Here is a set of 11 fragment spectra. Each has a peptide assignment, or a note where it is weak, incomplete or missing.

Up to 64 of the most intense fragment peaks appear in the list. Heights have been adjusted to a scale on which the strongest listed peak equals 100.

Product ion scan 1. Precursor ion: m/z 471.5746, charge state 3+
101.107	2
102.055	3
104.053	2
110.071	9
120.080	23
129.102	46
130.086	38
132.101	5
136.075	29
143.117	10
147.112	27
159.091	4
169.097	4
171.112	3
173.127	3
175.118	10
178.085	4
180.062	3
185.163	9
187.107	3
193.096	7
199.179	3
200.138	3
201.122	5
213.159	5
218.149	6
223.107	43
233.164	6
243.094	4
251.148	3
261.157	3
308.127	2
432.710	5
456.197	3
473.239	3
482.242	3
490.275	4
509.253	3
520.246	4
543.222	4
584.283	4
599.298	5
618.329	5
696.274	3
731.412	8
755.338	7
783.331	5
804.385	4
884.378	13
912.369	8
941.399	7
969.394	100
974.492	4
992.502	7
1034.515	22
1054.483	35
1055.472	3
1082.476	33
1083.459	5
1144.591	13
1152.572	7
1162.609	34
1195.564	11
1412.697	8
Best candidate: SYGLPVQEGIIAK, carrying a calcium ion in place of two protons (+37.947 Da) at an undetermined site
Estimated probability: 90%
Annotation: 101.107 is immonium K, 129.102 is y1-H2O, 130.086 is y1-NH3, 136.075 is immonium Y, 143.117 is internal GL-CO, 147.112 is y1, 171.112 is internal GL, 200.138 is y2-H2O, 201.122 is y2-NH3, 218.149 is y2, 223.107 is a2, 884.378 is a8, 912.369 is b8, 941.399 is a9, 969.394 is b9, 974.492 is y9-H2O, 992.502 is y9, 1054.483 is a10, 1082.476 is b10, 1144.591 is y11-H2O, 1162.609 is y11, 1195.564 is b11, 1412.697 is parent

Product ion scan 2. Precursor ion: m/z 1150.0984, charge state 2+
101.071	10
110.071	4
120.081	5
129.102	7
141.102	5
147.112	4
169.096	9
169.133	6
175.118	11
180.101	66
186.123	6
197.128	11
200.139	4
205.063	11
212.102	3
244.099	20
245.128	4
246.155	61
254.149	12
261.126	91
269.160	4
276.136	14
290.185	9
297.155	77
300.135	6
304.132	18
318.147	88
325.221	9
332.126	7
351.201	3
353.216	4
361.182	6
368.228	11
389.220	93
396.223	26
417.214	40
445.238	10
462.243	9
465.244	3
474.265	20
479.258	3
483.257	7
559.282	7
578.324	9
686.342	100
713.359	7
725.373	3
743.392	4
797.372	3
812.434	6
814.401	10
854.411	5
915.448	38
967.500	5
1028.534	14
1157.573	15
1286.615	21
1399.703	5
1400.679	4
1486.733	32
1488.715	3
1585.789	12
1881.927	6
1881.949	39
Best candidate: LM(+15.99)GVPAQVSIEEITQPDLDAR as its M+1 isotope
Estimated probability: 90%
PTMs: oxidation on M2
Elemental formula: C98H164N26O35S
Share of listed intensity explained: 78%
Residues whose order the peaks leave open: L1-M2, P5-Q7, P16-D17
Annotation: 101.071 is immonium Q, 141.102 is internal PA-CO, 169.096 is internal PA, 175.118 is y1, 197.128 is b2-CH4SO, 205.063 is internal M(+15.99)G, 246.155 is y2, 254.149 is b3-CH4SO, 261.126 is b2, 297.155 is internal PAQ, 300.135 is b3-H2O, 304.132 is internal M(+15.99)GV, 318.147 is b3, 353.216 is b4-CH4SO, 361.182 is y3, 389.220 is a4, 396.223 is internal VPAQ, 417.214 is b4, 474.265 is y4, 483.257 is internal PAQVS, 686.342 is y6, 713.359 is b7, 797.372 is y7-NH3, 812.434 is b8, 814.401 is y7, 915.448 is y8, 1028.534 is y9, 1157.573 is y10, 1286.615 is y11, 1399.703 is y12, 1486.733 is y13, 1585.789 is y14, 1881.949 is y17

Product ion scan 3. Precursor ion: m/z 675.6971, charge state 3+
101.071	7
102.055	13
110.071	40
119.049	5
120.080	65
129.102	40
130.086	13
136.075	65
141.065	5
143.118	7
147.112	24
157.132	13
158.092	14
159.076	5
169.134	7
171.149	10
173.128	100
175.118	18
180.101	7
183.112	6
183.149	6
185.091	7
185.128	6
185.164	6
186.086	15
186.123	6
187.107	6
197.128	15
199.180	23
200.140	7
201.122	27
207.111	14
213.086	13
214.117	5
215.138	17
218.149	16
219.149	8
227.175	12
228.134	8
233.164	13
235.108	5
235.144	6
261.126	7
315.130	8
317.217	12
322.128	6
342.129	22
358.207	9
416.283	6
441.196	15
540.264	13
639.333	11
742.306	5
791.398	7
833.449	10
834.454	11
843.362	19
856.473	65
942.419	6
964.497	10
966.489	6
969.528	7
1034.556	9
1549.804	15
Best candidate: SIM(+15.99)QETHVLLPDEVVVAK as its M+1 isotope
Estimated probability: 80%
Other contenders: SIMQETH(+15.99)VLLPDEVVVAK as its M+1 isotope (prob. 10%)
The fragments leave the site open.
Annotation under the best match: 101.071 is immonium Q, 102.055 is immonium E, 110.071 is immonium H, 129.102 is y1-H2O, 130.086 is y1-NH3, 147.112 is y1, 173.128 is a2, 183.112 is b2-H2O, 200.140 is y2-H2O, 201.122 is b2, 218.149 is y2, 317.217 is y3, 342.129 is internal PDE, 416.283 is y4, 441.196 is internal PDEV, 540.264 is internal PDEVV, 639.333 is internal PDEVVV, 843.362 is b7, 856.473 is y8, 942.419 is b8

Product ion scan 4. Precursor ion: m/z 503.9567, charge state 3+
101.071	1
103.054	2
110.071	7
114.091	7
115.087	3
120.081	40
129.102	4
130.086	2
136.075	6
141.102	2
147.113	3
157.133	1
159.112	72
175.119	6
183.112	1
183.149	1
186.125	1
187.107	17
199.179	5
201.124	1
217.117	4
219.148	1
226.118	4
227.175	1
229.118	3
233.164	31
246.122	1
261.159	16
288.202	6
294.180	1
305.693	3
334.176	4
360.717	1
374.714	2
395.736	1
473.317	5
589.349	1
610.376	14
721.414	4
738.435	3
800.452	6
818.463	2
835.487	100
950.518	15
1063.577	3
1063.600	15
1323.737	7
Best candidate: SVFIIDPQHK(+57.02)LR
Estimated probability: 75%
Annotation: 101.071 is immonium Q, 110.071 is immonium H, 120.081 is immonium F, 159.112 is a2, 175.119 is y1, 187.107 is b2, 199.179 is internal II-CO, 201.124 is internal ID-CO, 226.118 is internal PQ, 227.175 is internal II, 229.118 is internal ID, 233.164 is internal FI-CO, 261.159 is internal FI, 288.202 is y2, 305.693 is y4++, 334.176 is b3, 473.317 is y3, 610.376 is y4, 721.414 is y5-NH3, 738.435 is y5, 818.463 is y6-NH3, 835.487 is y6, 950.518 is y7, 1063.600 is y8

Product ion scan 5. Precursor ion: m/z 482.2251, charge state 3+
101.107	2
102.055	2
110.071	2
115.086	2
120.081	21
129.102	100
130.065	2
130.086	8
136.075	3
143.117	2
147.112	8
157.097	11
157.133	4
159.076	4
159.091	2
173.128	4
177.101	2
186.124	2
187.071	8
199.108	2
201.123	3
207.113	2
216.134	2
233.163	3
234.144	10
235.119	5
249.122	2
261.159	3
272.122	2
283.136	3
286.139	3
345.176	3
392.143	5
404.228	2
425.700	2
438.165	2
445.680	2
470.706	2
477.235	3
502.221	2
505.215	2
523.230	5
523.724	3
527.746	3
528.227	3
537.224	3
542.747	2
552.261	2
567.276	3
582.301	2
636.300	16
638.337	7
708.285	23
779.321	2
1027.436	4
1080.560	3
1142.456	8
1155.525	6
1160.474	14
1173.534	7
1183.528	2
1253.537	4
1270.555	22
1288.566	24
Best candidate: GVDAVIDAVGFESK plus a calcium ion in place of two protons (+37.947 Da), site not determined
Estimated probability: 90%
Annotation: 101.107 is immonium K, 102.055 is immonium E, 120.081 is immonium F, 129.102 is a2, 130.086 is y1-NH3, 147.112 is y1, 157.097 is b2, 159.076 is internal DA-CO, 187.071 is internal DA, 216.134 is y2-H2O, 234.144 is y2, 272.122 is b3, 286.139 is internal VDA, 345.176 is y3-H2O, 445.680 is y8++, 502.221 is y9++, 542.747 is y10-H2O++, 567.276 is y5, 708.285 is b7, 779.321 is b8, 1155.525 is y11-H2O, 1173.534 is y11, 1270.555 is y12-H2O, 1288.566 is y12

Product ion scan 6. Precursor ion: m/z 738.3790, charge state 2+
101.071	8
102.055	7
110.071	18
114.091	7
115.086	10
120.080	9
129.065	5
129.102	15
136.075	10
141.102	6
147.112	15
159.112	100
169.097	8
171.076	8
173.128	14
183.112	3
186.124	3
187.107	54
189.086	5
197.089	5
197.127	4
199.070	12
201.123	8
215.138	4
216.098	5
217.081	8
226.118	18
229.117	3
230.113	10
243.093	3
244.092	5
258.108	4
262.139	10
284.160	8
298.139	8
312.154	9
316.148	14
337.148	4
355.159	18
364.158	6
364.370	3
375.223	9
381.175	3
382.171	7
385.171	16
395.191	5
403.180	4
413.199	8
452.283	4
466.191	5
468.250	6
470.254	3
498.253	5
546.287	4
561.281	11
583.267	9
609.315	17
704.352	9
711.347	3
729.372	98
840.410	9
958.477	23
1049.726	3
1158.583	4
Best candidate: SVESLTQPAGEIDK as its M+2 isotope
Estimated probability: 99%
PTMs: none
Elemental formula: C62H104N16O25
Share of listed intensity explained: 73%
Residues whose order the peaks leave open: S1-V2, T6-Q7, P8-A9, G10-E11
Annotation: 101.071 is immonium Q, 102.055 is immonium E, 129.065 is internal AG, 129.102 is y1-H2O, 147.112 is y1, 159.112 is a2, 169.097 is b2-H2O, 173.128 is internal SL-CO, 183.112 is internal SL-H2O, 187.107 is b2, 189.086 is internal ES-CO, 197.127 is internal LT-H2O, 199.070 is internal ES-H2O, 201.123 is internal SL, 215.138 is internal LT, 217.081 is internal ES, 226.118 is internal QP, 229.117 is internal VE, 230.113 is internal TQ, 258.108 is internal AGE, 262.139 is y2, 298.139 is b3-H2O, 316.148 is b3, 355.159 is internal PAGE, 375.223 is y3, 385.171 is b4-H2O, 403.180 is b4, 498.253 is b5-H2O, 561.281 is y5, 583.267 is internal PAGEID, 729.372 is y7, 840.410 is y8-NH3, 958.477 is y9, 1158.583 is y11

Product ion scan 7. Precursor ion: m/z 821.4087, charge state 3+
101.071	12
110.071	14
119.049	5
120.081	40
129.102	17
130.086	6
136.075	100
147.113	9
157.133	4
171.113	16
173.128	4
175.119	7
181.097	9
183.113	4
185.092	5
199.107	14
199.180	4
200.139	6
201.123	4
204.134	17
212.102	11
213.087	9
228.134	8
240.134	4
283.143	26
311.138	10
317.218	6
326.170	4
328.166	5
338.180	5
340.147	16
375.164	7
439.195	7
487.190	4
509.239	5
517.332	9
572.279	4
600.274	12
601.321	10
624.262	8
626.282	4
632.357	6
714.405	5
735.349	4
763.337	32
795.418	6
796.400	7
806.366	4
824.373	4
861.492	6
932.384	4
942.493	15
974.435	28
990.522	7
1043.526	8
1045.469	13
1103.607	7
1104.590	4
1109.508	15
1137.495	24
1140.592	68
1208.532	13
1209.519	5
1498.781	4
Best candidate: FDSHLYPNYAIPTFYDSLIGK as its M+1 isotope
Estimated probability: 99%
PTMs: none
Elemental formula: C118H165N25O33
Share of listed intensity explained: 76%
Residues whose order the peaks leave open: F1-H4, P7-N8, S17-L18
Annotation: 110.071 is immonium H, 120.081 is immonium F, 129.102 is y1-H2O, 130.086 is y1-NH3, 136.075 is immonium Y, 147.113 is y1, 171.113 is internal IG, 173.128 is internal SL-CO, 181.097 is internal PT-H2O, 183.113 is internal SL-H2O, 199.107 is internal PT, 201.123 is internal SL, 204.134 is y2, 212.102 is internal PN, 283.143 is internal FY-CO, 311.138 is internal FY, 317.218 is y3, 338.180 is internal SHL, 375.164 is internal YPN, 487.190 is b4, 509.239 is internal PTFY, 517.332 is y5, 572.279 is a5, 600.274 is b5, 624.262 is internal PTFYD, 632.357 is y6, 763.337 is b6, 795.418 is y7, 942.493 is y8, 974.435 is b8, 1043.526 is y9, 1109.508 is a9, 1137.495 is b9, 1140.592 is y10, 1208.532 is b10

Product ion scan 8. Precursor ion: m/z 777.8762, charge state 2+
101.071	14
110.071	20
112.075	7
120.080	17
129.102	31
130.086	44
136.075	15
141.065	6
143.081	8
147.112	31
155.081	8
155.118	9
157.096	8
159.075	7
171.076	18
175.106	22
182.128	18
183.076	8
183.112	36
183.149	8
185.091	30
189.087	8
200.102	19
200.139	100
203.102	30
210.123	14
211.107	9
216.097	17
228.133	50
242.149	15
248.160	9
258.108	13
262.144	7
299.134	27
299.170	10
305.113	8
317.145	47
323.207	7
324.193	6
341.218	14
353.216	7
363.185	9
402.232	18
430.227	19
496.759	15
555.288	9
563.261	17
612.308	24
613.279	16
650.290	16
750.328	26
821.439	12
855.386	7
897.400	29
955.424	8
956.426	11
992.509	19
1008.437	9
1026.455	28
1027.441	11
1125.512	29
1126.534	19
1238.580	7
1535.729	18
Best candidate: QVLQETGFSAETDK as its M+2 isotope
Estimated probability: 70%
Other contenders: QVLQ(+0.98)ETGFSAETDK as its M+1 isotope (prob. 20%)
The extra dalton could be deamidation or an isotope peak.
Annotation under the best match: 101.071 is a1, 120.080 is immonium F, 129.102 is y1-H2O, 130.086 is y1-NH3, 147.112 is y1, 200.139 is a2, 210.123 is b2-H2O, 211.107 is b2-NH3, 228.133 is b2, 262.144 is y2, 323.207 is b3-H2O, 324.193 is b3-NH3, 341.218 is b3, 363.185 is y3, 563.261 is y5, 650.290 is y6, 955.424 is y9, 956.426 is y9 isotope

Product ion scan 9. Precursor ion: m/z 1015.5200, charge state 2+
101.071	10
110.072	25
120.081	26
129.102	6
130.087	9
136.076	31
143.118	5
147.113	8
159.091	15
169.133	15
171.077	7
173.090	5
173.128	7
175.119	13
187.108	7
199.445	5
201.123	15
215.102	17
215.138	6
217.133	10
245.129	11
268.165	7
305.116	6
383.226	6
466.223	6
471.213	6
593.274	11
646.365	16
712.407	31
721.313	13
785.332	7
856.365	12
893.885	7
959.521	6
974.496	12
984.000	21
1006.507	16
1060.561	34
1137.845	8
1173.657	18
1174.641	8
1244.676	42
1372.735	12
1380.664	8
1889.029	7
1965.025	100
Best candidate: LSM(+15.99)GDHQAITALEWAITR as its M+1 isotope
Estimated probability: 80%
Other contenders: LSMGDH(+15.99)QAITALEWAITR as its M+1 isotope (prob. 10%)
The fragments leave the site open.
Annotation under the best match: 101.071 is immonium Q, 110.072 is immonium H, 159.091 is immonium W, 173.128 is a2, 175.119 is y1, 201.123 is b2, 646.365 is y5, 785.332 is b7, 856.365 is b8, 959.521 is y8, 1006.507 is parent-NH3++, 1060.561 is y9, 1173.657 is y10, 1244.676 is y11, 1372.735 is y12

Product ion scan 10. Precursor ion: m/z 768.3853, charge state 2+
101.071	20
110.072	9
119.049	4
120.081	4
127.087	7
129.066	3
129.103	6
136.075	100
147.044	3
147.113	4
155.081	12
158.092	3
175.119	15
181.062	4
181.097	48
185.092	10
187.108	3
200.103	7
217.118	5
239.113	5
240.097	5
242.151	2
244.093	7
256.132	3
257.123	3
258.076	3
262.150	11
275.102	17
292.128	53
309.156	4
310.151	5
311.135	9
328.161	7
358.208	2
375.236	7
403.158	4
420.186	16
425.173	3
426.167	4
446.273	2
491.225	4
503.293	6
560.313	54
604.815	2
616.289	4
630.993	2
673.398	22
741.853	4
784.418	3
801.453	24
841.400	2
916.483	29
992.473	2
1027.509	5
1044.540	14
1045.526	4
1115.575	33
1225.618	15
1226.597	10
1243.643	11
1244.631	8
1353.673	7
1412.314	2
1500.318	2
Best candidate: YQQAQDQLGGALSR as its M+1 isotope
Estimated probability: 99%
PTMs: none
Elemental formula: C64H103N21O23
Share of listed intensity explained: 71%
Residues whose order the peaks leave open: Y1-Q2
Annotation: 101.071 is immonium Q, 129.066 is internal GA, 136.075 is immonium Y, 158.092 is y1-NH3, 175.119 is y1, 200.103 is internal QA, 242.151 is internal QL, 244.093 is internal QD, 257.123 is internal QQ, 262.150 is y2, 275.102 is b2-NH3, 292.128 is b2, 328.161 is internal QQA, 358.208 is y3-NH3, 375.236 is y3, 403.158 is b3-NH3, 420.186 is b3, 446.273 is y4, 491.225 is b4, 503.293 is y5, 560.313 is y6, 673.398 is y7, 801.453 is y8, 916.483 is y9, 1027.509 is y10-NH3, 1044.540 is y10, 1115.575 is y11, 1225.618 is y12-H2O, 1243.643 is y12, 1353.673 is y13-H2O

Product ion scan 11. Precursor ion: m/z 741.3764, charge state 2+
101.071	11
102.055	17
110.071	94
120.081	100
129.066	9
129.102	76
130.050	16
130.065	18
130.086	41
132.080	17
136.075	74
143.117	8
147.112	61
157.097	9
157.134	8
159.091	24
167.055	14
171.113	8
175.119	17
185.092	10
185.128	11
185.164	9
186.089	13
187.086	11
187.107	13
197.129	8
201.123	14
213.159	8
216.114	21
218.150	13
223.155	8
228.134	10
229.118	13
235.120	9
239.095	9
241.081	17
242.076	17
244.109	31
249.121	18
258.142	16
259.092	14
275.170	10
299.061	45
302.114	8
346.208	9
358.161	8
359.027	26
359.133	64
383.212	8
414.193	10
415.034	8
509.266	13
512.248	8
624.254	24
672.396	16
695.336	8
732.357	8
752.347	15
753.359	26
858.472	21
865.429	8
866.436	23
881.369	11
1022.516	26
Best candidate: GWDVGVLGGEYAQK as its M+3 isotope
Estimated probability: 90%
PTMs: none
Elemental formula: C67H99N17O21
Share of listed intensity explained: 40%
Residues whose order the peaks leave open: G1-W2, V4-V6, G9-E10
Annotation: 101.071 is immonium Q, 102.055 is immonium E, 129.102 is y1-H2O, 130.086 is y1-NH3, 136.075 is immonium Y, 147.112 is y1, 159.091 is immonium W, 216.114 is a2, 228.134 is internal LGG, 244.109 is b2, 258.142 is y2-NH3, 275.170 is y2, 346.208 is y3, 359.133 is b3, 509.266 is y4, 695.336 is y6, 752.347 is y7, 865.429 is y8, 866.436 is y8 isotope

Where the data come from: The proteins were cleaved with trypsin. Data were collected on Q Exactive. Note that fragments of known charge are reported as if singly charged.